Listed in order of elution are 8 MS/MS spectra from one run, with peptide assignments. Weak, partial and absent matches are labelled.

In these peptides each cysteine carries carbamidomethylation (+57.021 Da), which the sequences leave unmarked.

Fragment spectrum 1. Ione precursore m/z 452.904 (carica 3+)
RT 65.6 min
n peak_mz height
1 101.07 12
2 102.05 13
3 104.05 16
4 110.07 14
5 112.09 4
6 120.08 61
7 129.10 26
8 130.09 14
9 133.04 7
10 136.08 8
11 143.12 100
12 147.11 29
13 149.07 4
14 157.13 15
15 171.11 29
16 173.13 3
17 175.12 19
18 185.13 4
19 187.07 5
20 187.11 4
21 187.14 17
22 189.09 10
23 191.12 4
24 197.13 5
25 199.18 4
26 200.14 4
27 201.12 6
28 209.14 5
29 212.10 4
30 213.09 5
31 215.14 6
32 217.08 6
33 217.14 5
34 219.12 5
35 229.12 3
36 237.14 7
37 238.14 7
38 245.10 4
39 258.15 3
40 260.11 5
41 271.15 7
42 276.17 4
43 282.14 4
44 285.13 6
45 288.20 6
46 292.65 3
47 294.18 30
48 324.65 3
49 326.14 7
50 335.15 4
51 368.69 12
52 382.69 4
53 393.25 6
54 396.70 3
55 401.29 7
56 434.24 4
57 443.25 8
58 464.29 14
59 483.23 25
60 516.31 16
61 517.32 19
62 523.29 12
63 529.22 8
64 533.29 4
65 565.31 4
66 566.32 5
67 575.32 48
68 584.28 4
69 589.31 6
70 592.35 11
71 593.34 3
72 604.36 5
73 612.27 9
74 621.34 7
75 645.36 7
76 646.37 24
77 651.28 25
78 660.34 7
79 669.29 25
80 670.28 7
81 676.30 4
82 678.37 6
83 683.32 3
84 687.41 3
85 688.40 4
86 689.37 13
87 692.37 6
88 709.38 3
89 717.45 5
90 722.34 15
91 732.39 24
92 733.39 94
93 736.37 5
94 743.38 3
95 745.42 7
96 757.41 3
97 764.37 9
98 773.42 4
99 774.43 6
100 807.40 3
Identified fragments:
ion	m/z
immonium E	102.05
immonium R-NH3	112.09
immonium F	120.08
y(1)-H2O	129.10
y(1)-NH3	130.09
y(1)	147.11
y(3)^2	197.13
b(3)	271.15
y(2)-H2O	276.17
internal GLQ[Ammonia-loss]	282.14
y(2)	294.18
b(7)-H2O^2	326.14
b(7)^2	335.15
b(8)-H2O^2	382.69
y(3)	393.25
y(4)	464.29
b(5)	483.23
y(5)	575.32
a(6)	584.28
b(6)	612.27
b(7)-H2O	651.28
b(7)	669.29
y(6)	688.40
y(7)	745.42
b(8)-H2O	764.37
Rank 1: GGRPDEGLQ[Ammonia-loss]AVFK (favoured)

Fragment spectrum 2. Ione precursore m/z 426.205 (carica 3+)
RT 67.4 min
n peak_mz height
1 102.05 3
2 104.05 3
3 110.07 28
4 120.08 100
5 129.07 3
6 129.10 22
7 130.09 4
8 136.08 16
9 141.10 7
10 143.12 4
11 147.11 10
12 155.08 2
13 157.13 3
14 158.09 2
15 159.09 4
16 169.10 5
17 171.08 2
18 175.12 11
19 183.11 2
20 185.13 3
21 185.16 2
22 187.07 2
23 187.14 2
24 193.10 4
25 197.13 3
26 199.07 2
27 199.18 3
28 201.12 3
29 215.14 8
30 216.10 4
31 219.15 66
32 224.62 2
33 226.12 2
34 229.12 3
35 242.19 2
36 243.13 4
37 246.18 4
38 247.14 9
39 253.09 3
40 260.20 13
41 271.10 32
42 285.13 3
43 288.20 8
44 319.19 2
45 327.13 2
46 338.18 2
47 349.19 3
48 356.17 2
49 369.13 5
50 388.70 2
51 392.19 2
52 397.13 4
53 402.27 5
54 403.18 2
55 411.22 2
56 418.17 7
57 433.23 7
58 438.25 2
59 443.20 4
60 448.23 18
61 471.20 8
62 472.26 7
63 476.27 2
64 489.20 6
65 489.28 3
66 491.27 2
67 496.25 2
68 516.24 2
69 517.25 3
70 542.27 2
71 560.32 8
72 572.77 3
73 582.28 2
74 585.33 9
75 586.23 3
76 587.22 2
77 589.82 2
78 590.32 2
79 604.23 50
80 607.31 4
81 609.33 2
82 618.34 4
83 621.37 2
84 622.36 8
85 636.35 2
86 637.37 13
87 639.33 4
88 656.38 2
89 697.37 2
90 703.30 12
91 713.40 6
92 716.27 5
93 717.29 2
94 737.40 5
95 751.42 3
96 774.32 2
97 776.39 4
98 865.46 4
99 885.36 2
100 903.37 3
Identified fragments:
ion	m/z
immonium Y	136.08
y(1)-NH3	158.09
y(1)	175.12
b(3)^2	199.07
y(3)^2	224.62
b(2)-H2O	226.12
y(2)	288.20
a(3)	369.13
b(3)	397.13
y(3)	448.23
y(9)-NH3^2	572.77
y(5)	618.34
b(6)	716.27
Rank 1: DKEVYGICLR + an aluminium ion in place of three protons (+23.958 Da) (site open) (uncertain)

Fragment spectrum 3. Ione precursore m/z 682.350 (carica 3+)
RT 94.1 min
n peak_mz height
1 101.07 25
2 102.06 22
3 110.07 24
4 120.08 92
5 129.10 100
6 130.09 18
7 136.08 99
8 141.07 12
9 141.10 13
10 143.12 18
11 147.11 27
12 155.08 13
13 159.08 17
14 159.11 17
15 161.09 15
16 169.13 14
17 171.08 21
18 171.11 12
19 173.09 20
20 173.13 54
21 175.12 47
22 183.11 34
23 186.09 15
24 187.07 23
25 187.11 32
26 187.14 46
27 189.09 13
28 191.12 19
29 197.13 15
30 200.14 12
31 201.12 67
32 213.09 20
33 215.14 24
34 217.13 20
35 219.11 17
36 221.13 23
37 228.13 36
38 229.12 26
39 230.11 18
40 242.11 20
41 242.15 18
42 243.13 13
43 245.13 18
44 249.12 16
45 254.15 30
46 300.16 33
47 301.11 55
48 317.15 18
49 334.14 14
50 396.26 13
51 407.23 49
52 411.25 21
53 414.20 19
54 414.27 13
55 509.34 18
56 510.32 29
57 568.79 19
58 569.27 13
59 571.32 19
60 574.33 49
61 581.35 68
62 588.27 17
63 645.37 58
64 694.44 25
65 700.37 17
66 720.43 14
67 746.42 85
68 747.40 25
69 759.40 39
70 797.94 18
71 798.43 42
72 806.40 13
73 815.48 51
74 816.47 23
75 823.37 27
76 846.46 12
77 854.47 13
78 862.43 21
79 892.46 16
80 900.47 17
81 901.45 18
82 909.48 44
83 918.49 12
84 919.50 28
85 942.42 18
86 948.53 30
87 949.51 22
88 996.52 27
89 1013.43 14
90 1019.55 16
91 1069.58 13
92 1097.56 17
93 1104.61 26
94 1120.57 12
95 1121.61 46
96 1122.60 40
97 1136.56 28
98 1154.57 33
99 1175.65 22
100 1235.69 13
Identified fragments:
ion	m/z
immonium Q	101.07
immonium E	102.06
immonium F	120.08
immonium Y	136.08
a(2)	173.13
y(1)	175.12
b(2)-H2O	183.11
b(2)	201.12
b(3)-H2O	254.15
y(11)-H2O^2	568.79
y(5)	574.33
y(6)	645.37
y(7)	746.42
y(8)-NH3	892.46
y(8)	909.48
y(9)	996.52
y(10)	1097.56
y(11)-H2O	1136.56
y(11)	1154.57
Rank 1: VTAFEQTLGTSYTANTLAR as its M+1 isotope (secure)

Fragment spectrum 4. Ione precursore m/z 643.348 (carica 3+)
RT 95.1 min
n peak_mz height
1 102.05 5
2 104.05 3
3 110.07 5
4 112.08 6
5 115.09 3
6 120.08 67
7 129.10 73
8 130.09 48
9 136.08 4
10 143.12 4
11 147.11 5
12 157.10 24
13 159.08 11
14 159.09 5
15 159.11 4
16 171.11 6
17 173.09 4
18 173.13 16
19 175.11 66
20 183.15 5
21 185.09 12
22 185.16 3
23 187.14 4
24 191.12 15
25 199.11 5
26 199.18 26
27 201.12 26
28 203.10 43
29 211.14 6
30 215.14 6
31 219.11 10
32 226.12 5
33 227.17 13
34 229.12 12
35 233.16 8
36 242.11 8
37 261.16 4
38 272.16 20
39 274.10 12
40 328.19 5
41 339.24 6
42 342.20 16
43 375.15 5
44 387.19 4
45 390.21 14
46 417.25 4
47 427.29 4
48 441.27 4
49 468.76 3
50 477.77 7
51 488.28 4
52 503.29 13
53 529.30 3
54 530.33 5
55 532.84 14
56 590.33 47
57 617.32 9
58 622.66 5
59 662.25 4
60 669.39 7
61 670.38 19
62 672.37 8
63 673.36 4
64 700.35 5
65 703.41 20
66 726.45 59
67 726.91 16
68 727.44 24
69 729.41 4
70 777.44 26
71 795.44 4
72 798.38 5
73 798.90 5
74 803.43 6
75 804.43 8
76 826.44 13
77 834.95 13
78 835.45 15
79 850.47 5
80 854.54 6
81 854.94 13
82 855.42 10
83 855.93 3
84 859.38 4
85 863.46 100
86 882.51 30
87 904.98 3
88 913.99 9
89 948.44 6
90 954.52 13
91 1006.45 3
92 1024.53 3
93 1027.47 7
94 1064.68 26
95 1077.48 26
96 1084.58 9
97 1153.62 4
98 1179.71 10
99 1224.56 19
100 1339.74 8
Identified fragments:
ion	m/z
immonium E	102.05
a(2)	175.11
b(2)-H2O	185.09
b(2)	203.10
b(3)-H2O	242.11
internal TGD	274.10
internal PLK	339.24
b(4)	375.15
internal GDTL	387.19
y(3)	417.25
y(4)	530.33
y(9)^2	532.84
y(11)^2	670.38
y(6)	726.45
y(12)^2	726.91
y(13)^2	777.44
y(14)-NH3^2	826.44
y(14)^2	834.95
y(14)^2 iso1	835.45
y(15)^2	863.46
y(16)-H2O^2	904.98
y(16)^2	913.99
y(9)	1064.68
y(10)	1179.71
y(11)	1339.74
Rank 1: TTGDTLCDPLKPVILER (probable)

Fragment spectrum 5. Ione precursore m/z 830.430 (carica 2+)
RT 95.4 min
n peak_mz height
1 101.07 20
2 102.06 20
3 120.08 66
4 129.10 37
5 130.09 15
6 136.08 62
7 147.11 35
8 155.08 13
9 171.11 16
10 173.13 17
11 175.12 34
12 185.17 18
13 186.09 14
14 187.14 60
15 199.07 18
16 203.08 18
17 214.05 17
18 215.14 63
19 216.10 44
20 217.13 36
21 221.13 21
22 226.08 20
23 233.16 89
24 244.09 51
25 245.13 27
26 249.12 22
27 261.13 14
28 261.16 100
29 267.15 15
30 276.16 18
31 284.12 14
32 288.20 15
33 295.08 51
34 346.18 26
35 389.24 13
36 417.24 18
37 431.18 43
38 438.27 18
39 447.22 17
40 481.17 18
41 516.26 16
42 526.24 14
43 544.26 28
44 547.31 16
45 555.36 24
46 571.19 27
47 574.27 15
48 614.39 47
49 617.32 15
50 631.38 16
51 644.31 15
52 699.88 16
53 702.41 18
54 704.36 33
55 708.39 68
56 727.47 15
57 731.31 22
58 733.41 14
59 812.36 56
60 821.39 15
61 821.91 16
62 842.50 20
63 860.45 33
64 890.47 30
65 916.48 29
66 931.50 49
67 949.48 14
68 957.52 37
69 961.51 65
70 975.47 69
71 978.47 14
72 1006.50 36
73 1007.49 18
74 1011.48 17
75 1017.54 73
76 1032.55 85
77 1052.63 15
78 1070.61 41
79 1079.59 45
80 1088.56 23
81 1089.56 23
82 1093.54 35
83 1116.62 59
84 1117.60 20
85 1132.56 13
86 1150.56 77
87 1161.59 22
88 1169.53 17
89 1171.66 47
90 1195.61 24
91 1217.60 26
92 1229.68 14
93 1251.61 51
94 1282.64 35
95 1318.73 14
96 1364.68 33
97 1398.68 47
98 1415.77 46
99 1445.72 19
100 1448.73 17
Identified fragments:
ion	m/z
immonium E	102.06
immonium F	120.08
y(1)-H2O	129.10
y(1)-NH3	130.09
y(1)	147.11
a(2)	216.10
b(2)-H2O	226.08
b(2)	244.09
y(2)	276.16
y(3)	389.24
y(5)	614.39
y(12)-NH3^2	699.88
y(12)^2	708.39
y(6)	727.47
y(7)	842.50
y(8)	957.52
y(9)	1070.61
y(10)	1171.66
y(11)	1318.73
y(12)	1415.77
Rank 1: NEPFTLDDLPKIEK as its M+1 isotope (probable)

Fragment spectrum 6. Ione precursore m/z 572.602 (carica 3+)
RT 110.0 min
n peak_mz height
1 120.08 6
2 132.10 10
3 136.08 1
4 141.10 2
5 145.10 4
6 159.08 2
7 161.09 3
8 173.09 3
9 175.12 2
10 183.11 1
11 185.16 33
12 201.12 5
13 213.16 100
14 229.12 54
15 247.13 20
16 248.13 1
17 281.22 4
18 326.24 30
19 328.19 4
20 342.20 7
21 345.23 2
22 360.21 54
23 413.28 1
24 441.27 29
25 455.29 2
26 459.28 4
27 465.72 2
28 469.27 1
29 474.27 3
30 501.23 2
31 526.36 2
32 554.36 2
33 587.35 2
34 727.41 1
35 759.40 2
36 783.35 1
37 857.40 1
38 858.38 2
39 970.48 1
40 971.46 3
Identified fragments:
ion	m/z
immonium F	120.08
a(2)	141.10
y(1)	175.12
y(3)	345.23
y(8)^2	465.72
y(4)	474.27
y(9)^2	501.23
y(5)	587.35
y(7)	783.35
Rank 1: APGFDQVAFGDIEAVR with an aluminium ion in place of three protons (+23.958 Da); the site is not settled (uncertain)

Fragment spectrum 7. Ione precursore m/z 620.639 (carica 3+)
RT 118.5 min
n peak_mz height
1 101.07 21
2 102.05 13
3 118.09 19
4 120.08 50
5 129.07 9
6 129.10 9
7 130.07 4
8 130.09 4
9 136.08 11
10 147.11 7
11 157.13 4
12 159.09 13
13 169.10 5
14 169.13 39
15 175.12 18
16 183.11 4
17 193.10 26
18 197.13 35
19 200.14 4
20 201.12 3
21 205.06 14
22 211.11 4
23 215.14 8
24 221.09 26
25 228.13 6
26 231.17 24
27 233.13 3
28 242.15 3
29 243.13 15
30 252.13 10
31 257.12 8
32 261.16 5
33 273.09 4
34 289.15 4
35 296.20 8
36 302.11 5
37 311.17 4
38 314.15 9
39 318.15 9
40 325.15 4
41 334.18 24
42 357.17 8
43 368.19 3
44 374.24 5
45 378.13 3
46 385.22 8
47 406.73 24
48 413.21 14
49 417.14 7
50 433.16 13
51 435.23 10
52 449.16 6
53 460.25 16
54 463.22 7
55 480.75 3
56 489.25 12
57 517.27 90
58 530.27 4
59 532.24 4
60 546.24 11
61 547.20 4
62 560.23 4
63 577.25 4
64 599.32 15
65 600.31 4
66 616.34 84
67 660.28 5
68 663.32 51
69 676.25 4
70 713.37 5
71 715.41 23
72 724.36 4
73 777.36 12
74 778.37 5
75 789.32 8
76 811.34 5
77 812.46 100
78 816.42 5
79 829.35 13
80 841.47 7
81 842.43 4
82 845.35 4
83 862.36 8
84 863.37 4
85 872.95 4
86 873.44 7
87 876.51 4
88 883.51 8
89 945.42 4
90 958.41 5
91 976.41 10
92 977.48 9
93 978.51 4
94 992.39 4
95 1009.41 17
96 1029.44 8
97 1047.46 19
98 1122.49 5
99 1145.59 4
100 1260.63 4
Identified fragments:
ion	m/z
a(2)	101.07
immonium F	120.08
b(2)	129.07
immonium W	159.09
internal AP	169.10
internal PV-CO	169.13
y(1)	175.12
internal PV	197.13
internal GGI	228.13
b(3)	257.12
internal PVV	296.20
internal WD	302.11
b(4)	314.15
internal DDF	378.13
y(3)-H2O	385.22
y(8)^2	406.73
b(5)	413.21
internal WDD	417.14
internal DDFA	449.16
y(4)	460.25
y(5)	517.27
y(6)	616.34
y(7)	715.41
b(8)-H2O	811.34
y(8)	812.46
b(8)	829.35
y(9)	883.51
b(9)-H2O	958.41
b(9)	976.41
b(10)-H2O	1029.44
b(10)	1047.46
y(11)	1145.59
y(12)	1260.63
Rank 1: GAQGVWDDFAPVVGGIDR as its M+1 isotope (secure)

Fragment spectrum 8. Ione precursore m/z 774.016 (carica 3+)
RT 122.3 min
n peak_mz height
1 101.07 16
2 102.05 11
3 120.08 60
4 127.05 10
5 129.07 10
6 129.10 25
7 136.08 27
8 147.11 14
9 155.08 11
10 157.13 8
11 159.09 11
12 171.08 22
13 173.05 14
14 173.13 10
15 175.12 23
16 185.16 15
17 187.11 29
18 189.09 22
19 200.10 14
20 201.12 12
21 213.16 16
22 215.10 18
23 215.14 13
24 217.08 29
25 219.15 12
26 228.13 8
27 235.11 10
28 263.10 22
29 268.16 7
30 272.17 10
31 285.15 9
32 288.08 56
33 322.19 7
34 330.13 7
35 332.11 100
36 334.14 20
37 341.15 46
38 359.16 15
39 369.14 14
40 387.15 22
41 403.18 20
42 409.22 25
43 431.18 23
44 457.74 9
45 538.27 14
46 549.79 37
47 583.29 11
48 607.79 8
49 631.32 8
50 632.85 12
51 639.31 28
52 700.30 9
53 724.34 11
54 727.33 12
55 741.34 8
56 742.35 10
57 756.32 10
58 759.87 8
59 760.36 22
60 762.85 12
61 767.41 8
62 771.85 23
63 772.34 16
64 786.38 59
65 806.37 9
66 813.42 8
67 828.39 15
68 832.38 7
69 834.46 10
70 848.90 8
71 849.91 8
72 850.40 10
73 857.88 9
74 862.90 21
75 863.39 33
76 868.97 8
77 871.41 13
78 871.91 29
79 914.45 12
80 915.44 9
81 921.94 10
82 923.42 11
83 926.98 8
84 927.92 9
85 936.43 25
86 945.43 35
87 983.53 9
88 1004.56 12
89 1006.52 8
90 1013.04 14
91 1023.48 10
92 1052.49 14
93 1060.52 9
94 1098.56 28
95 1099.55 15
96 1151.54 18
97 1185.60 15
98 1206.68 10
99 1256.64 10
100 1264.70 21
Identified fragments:
ion	m/z
immonium E	102.05
immonium F	120.08
internal SI-CO	173.13
y(1)	175.12
internal DV-CO	187.11
a(2)	189.09
internal SI	201.12
internal DV	215.10
b(2)	217.08
internal FS	235.11
y(2)	322.19
internal DDV	330.13
b(3)	332.11
a(4)	403.18
y(3)	409.22
b(4)	431.18
y(7)^2	457.74
y(4)	538.27
y(9)^2	549.79
y(5)	639.31
y(12)-H2O^2	727.33
b(7)-H2O	760.36
y(13)-H2O^2	762.85
y(13)^2	771.85
y(6)	786.38
y(14)^2	828.39
b(15)-H2O^2	832.38
y(15)-H2O^2	862.90
y(15)-NH3^2	863.39
y(15)^2	871.91
b(9)	936.43
y(16)^2	945.43
y(18)^2	1052.49
y(9)	1098.56
Rank 1: TDDVFSIASFDPSKFTESFR with an aluminium ion in place of three protons (+23.958 Da) (unlocalised) (probable)

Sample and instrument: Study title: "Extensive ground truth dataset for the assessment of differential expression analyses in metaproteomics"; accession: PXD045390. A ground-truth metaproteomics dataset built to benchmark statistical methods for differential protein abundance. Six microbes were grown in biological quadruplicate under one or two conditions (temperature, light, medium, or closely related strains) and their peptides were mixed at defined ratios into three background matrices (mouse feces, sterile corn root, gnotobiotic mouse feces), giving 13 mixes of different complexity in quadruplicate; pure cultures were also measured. The digest was prepared with trypsin. The peptide ions were fragmented by HCD; the mass spectrometer was Orbitrap Exploris 480.